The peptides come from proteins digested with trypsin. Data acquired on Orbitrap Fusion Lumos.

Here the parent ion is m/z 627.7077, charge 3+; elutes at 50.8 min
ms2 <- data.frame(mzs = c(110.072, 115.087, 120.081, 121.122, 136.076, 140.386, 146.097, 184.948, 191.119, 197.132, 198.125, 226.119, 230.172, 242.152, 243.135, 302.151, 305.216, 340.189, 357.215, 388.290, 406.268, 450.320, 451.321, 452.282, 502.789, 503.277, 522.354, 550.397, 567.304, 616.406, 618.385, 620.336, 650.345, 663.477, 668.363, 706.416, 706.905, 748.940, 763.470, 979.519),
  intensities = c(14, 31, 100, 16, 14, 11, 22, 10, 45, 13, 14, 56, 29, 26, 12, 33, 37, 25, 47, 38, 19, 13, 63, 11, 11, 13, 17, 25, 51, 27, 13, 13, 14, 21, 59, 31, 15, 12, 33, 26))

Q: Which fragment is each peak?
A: [(120.081, "immonium F"), (242.152, "y2-H2O"), (243.135, "y2-NH3"), (305.216, "intact tag"), (340.189, "y3-NH3"), (357.215, "y3"), (452.282, "b1"), (567.304, "b2"), (650.345, "b3-H2O"), (668.363, "b3"), (706.416, "b7^2+"), (706.905, "y10-NH3^2+"), (979.519, "b6")]

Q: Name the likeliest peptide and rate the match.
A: [TMTpro]-FDTPVDK[TMTpro]LPQL [almost certain]

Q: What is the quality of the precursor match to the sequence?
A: The computed m/z is 627.7041; the error is therefore +5.7 ppm.

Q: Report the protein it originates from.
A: Transcription initiation factor IIB (Gtf2b, P62915), residues 306 to 316.

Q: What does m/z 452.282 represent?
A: m/z 452.282 represents b1, namely the first residue (F), charge 1+.

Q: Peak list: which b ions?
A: b1, b2, b3, b6 and b7.